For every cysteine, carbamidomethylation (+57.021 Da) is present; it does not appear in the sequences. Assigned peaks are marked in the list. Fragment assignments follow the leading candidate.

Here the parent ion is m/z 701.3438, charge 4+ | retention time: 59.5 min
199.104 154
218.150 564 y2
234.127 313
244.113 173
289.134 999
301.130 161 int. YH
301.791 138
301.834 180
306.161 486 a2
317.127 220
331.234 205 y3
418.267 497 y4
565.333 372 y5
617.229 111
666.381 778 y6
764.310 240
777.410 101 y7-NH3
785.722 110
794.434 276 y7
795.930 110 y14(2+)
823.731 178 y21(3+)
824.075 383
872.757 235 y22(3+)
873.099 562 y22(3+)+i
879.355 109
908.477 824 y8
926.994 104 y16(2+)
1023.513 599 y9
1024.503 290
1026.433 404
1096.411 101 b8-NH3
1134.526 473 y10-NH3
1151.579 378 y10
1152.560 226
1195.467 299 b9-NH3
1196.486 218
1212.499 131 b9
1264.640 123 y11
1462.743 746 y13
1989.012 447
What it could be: {"WFDSNYHYVKPTLQDNQTFSLAK": 0.99}
Mods: none | Formula: C130H184N32O38 | Mass error: +0.4 ppm | Bond coverage: 15 of 22 | Taxon: Sordaria macrospora | Measured neutral mass: 2801.346 Da | Order taken from the database: D3-H7, Y8-V9, P11-T12, A22-K23

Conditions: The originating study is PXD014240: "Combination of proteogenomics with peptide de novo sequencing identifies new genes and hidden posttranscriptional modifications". The specimen is from Sordaria macrospora. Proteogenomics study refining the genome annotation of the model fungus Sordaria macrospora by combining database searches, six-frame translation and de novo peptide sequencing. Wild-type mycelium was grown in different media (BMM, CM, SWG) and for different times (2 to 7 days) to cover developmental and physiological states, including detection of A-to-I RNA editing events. Proteolysis: trypsin.